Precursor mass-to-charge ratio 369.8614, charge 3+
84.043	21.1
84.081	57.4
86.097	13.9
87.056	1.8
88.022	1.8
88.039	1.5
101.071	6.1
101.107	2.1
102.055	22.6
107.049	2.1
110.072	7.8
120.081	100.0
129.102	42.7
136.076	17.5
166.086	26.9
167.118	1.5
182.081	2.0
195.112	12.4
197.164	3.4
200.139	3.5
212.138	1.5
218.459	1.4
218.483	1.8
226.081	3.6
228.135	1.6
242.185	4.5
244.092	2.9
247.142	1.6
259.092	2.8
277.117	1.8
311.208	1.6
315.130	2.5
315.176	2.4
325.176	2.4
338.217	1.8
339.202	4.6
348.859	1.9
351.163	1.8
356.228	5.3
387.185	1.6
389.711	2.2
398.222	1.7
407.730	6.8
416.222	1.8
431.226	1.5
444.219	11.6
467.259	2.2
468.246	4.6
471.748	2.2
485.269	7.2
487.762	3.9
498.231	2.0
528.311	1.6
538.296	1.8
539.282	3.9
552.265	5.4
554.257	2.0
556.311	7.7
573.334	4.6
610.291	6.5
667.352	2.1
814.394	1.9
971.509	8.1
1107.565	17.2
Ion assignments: Imm-E-H2O 84.043, Imm-K-NH3 84.081, Imm-L/I 86.097, Imm-N 87.056, a1 101.107, Imm-E 102.055, Imm-F 120.081, y1 166.086, b2 242.185, y2-H2O 277.117, int NEA 315.130, b3-H2O 338.217, b3-NH3 339.202, b3 356.228, int KEE 387.185, b7-H2O^2+ 398.222, b4-H2O 467.259, b4-NH3 468.246, b8^2+ 471.748, b4 485.269, a5 528.311, b5-H2O 538.296, b5-NH3 539.282, y4 552.265, b5 556.311, parent 1107.565
Ranking: {"KLNEAKEEF": "99%"}
Bond coverage: 5 of 8
Protein: Platelet-activating factor acetylhydrolase IB subunit beta (PAFAH1B1, P43034)
Organism: Homo sapiens
Measured neutral mass: 1106.562 Da

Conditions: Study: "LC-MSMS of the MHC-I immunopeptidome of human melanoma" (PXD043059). The specimen is from Homo sapiens. Sample conditions: extract: MHC class I immunoprecipitated peptides. These are peptides measured without any protease digest. Recorded on orbitrap.